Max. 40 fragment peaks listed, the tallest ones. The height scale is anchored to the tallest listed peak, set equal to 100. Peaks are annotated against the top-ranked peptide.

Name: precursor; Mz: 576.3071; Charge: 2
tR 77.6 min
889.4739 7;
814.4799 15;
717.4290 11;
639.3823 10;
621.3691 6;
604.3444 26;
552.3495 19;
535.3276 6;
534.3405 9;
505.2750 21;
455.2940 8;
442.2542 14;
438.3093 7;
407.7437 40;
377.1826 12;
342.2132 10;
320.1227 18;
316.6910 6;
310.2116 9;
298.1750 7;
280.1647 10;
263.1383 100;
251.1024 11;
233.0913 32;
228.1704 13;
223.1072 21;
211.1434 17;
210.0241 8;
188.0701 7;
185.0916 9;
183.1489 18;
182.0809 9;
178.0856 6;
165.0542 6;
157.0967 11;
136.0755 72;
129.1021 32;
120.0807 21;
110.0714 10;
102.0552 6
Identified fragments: 120.0807 (Imm-F) | 136.0755 (Imm-Y) | 157.0967 (SP-CO internal) | 183.1489 (PI-CO internal) | 185.0916 (SP internal) | 211.1434 (PI internal) | 223.1072 (a2) | 228.1704 (VK internal) | 233.0913 (b2-H2O) | 251.1024 (b2) | 263.1383 (y2) | 280.1647 (SPI-H2O internal) | 298.1750 (SPI internal) | 310.2116 (PIV internal) | 320.1227 (b3-H2O) | 342.2132 (VKN internal) | 377.1826 (y3) | 407.7437 (y7(2+)) | 438.3093 (PIVK internal) | 442.2542 (y8-H2O(2+)) | 455.2940 (IVKN internal) | 505.2750 (y4) | 552.3495 (PIVKN internal) | 604.3444 (y5) | 717.4290 (y6) | 814.4799 (y7) | 889.4739 (b8)
Match: YSSPIVKNPF
ID confidence: 99%
Next best: none close
Calculated mass: 1150.6023 Da | Precursor error: -2.3 ppm | From protein: Hormone-sensitive lipase (LIPE, Q05469) | Organism: Homo sapiens

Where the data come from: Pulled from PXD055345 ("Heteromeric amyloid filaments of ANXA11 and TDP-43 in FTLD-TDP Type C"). Species of origin: Homo sapiens. The sample: material: prefrontal cortex, sarkosyl-insoluble filament extract; clinical group: FTLD-TDP type C; extract: sarkosyl-insoluble, chymotrypsin digest; fraction: 1. Digestion was done with chymotrypsin. How were the spectra acquired? On Q Exactive Plus, using HCD.